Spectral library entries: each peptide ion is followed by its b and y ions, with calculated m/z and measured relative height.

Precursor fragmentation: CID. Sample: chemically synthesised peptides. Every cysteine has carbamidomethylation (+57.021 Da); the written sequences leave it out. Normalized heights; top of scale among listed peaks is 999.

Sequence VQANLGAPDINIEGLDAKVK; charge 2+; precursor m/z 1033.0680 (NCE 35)
299.171	13	b3
374.276	10	y3
413.214	10	b4
445.313	72	y4
526.298	57	b5
560.340	56	y5
583.320	25	b6
600.353	16	y11 2+
654.357	82	b7
673.424	11	y6
706.393	61	y13 2+
730.446	138	y7
741.912	13	y14 2+
751.410	9	b8
770.422	20	y15 2+
859.488	85	y8
866.437	52	b9
919.505	134	y18 2+
960.015	57	b19 2+
972.572	73	y9
979.521	114	b10
983.534	51	y19 2+
1086.615	116	y10
1093.564	32	b11
1199.699	148	y11
1206.648	45	b12
1314.726	23	y12
1335.690	34	b13
1392.712	28	b14
1411.779	999	y13
1482.816	141	y14
1505.796	17	b15
1539.838	273	y15
1620.823	73	b16
1652.922	20	y16
1691.860	13	b17
1766.965	9	y17
1819.955	22	b18
1838.002	25	y18
1919.023	26	b19

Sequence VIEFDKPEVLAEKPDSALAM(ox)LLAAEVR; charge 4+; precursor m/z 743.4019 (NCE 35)
213.160	4	b2
273.156	22	y5 2+
274.187	133	y2
329.698	14	y6 2+
342.202	12	b3
386.240	22	y7 2+
403.230	163	y3
415.226	18	b7 2+
459.758	81	y8 2+
474.267	496	y4
489.271	13	b4
495.276	59	y9 2+
500.277	6	b13 3+
529.282	12	b9 2+
532.628	11	b14 3+
534.296	8	y15 3+
545.304	867	y5
551.818	26	y10 2+
577.310	6	y16 3+
585.824	36	b10 2+
587.337	9	y11 2+
604.298	30	b5
621.342	72	b11 2+
623.660	37	b17 3+
638.684	13	y18 3+
658.388	525	y6
661.354	114	b18 3+
671.706	22	y19 3+
685.864	83	b12 2+
732.393	57	b6
734.045	430	b20 3+
736.893	2	y14 2+
747.072	2	y21 3+
749.911	64	b13 2+
771.740	999	b21 3+
789.770	9	y22 3+
798.438	14	b14 2+
829.445	26	b7
833.113	734	b23 3+
855.951	12	b15 2+
856.792	513	b24 3+
865.461	7	y16 2+
877.135	46	y24 3+
899.467	1	b16 2+
900.980	125	y17 2+
918.508	114	y8
934.986	281	b17 2+
957.522	12	y18 2+
957.844	12	y26 3+
958.488	21	b8
989.545	33	y9
991.528	355	b18 2+
1027.046	363	b19 2+
1057.556	38	b9
1071.577	2	y20 2+
1100.564	586	b20 2+
1102.629	19	y10
1157.106	273	b21 2+
1170.641	28	b10
1173.666	3	y11
1213.648	24	b22 2+
1241.665	21	y23 2+
1241.678	21	b11
1249.167	17	b23 2+
1260.698	4	y12
1349.206	8	b25 2+
1370.720	29	b12
1398.741	1	b26 2+
1498.815	2	b13

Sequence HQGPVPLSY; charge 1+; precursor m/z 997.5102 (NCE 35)
323.146	29	b3
382.197	42	y3
420.199	13	b4
479.250	999	y4
519.267	476	b5
578.318	20	y5
616.320	16	b6
675.371	108	y6
729.404	382	b7
732.393	551	y7
816.436	513	b8
860.451	267	y8

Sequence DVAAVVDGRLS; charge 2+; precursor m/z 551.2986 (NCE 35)
215.103	102	b2
219.134	126	y2
274.145	1	y5 2+
286.140	188	b3
323.680	1	y6 2+
357.177	379	b4
373.214	6	y7 2+
375.235	40	y3
408.732	6	y8 2+
432.257	446	y4
442.235	839	b9 2+
444.251	96	y9 2+
456.245	764	b5
493.785	2	y10 2+
498.777	679	b10 2+
547.283	14	y5
555.314	18	b6
646.352	999	y6
670.341	178	b7
727.362	39	b8
745.420	354	y7
816.457	124	y8
883.463	453	b9
887.495	124	y9
996.547	124	b10

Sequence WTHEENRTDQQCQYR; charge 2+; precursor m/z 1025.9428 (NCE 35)
338.182	4	y2
425.193	13	b3
466.241	15	y3
477.215	8	b7 2+
499.211	4	y7 2+
554.236	13	b4
585.252	9	b9 2+
626.271	58	y4
649.281	7	b10 2+
683.278	36	b5
684.807	69	y10 2+
713.311	25	b11 2+
749.329	125	y11 2+
754.330	67	y5
793.326	11	b12 2+
797.321	29	b6
813.850	22	y12 2+
857.355	36	b13 2+
882.379	999	y13 2+
882.389	999	y6
932.903	24	y14 2+
938.887	52	b14 2+
953.422	47	b7
997.416	59	y7
1054.470	8	b8
1098.463	78	y8
1169.497	764	b9
1254.564	16	y9
1297.556	52	b10
1368.607	44	y10
1425.614	33	b11
1626.693	9	y12
1713.703	27	b13
1876.767	23	b14

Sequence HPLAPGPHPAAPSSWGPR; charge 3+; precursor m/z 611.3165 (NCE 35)
175.119	2	y1
235.119	157	b2
258.140	1	y4 2+
258.650	1	b5 2+
272.172	7	y2
329.193	17	y3
335.687	15	b7 2+
345.172	1	y6 2+
348.203	7	b3
393.698	58	y7 2+
404.217	166	b8 2+
419.240	52	b4
429.217	40	y8 2+
452.743	12	b9 2+
464.735	2	y9 2+
488.262	70	b10 2+
513.262	901	y10 2+
515.273	240	y4
523.780	93	b11 2+
572.307	6	b12 2+
573.314	73	b6
581.791	20	y11 2+
602.305	19	y5
630.318	19	y12 2+
658.828	31	y13 2+
659.339	31	b14 2+
670.367	75	b7
689.337	28	y6
707.355	365	y14 2+
742.873	547	y15 2+
752.378	14	b15 2+
780.889	10	b16 2+
786.389	624	y7
799.415	694	y16 2+
807.426	162	b8
829.415	9	b17 2+
847.942	999	y17 2+
857.426	252	y8
904.479	1	b9
928.464	86	y9
975.516	1	b10
1025.516	413	y10
1046.553	4	b11
1162.575	5	y11
1230.638	1	b13
1259.628	3	y12
1316.649	3	y13
1317.670	1	b14
1413.702	2	y14

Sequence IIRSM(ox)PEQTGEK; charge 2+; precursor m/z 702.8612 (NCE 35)
227.175	39	b2
276.155	84	y2
333.177	303	y3
383.277	257	b3
422.223	22	b7 2+
434.225	606	y4
468.211	15	y8 2+
470.309	109	b4
486.253	35	b8 2+
536.776	71	b9 2+
562.283	441	y5
565.287	51	b10 2+
589.777	192	y10 2+
617.344	922	b5
629.808	81	b11 2+
646.319	99	y11 2+
691.326	39	y6
714.397	18	b6
788.378	999	y7
843.439	722	b7
935.414	74	y8
971.498	606	b8
1022.446	313	y9
1072.546	341	b9
1129.567	248	b10
1178.547	70	y10
1258.610	814	b11